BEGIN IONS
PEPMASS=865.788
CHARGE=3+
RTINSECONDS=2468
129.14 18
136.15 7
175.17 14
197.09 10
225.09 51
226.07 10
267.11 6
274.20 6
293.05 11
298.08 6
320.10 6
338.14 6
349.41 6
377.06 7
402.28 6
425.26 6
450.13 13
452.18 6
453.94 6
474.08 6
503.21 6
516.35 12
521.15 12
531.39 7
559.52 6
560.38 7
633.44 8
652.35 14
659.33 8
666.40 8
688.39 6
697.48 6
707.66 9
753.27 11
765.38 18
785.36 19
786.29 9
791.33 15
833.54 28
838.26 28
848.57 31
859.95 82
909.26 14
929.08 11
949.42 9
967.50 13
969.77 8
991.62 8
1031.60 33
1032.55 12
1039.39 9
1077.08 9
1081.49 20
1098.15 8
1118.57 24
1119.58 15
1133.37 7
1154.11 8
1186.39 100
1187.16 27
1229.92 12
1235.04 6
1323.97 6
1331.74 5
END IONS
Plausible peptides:
1) HSPLSSGISTPVTNVSPMHLQHIR	98%
Modified residues: none | Theoretical neutral mass: 2594.3387 Da | Explained intensity: 54% | Bonds covered: 11 of 23 | Organism: Mus musculus | Measured neutral mass: 2594.342 Da | Order not shown by the fragments: P3-L4, S5-I8, S9-T10, P11-T13, N14-V15, P17-M18, H19-Q21, H22-I23
Fragment ions:
175.17  y1
197.09  a2
225.09  b2
402.28  y6²⁺
425.26  y3
516.35  y8²⁺
666.40  y5 or b7
791.33  y22³⁺
848.57  b9-H2O
859.95  precursor-H2O³⁺
909.26  y16²⁺
949.42  b10-H2O
967.50  b10
1031.60  y8
1032.55  y8+i
1077.08  b21-H2O²⁺
1081.49  y20²⁺
1118.57  y9
1119.58  y9+i
1186.39  y22²⁺
1229.92  y23²⁺
1331.74  y11

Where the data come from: The sample was sourced from Mus musculus. The sample was digested using trypsin. Instrument used: Orbitrap Fusion. Fragmentation used: HCD. MS2 resolution: low (0.5 m/z tolerance).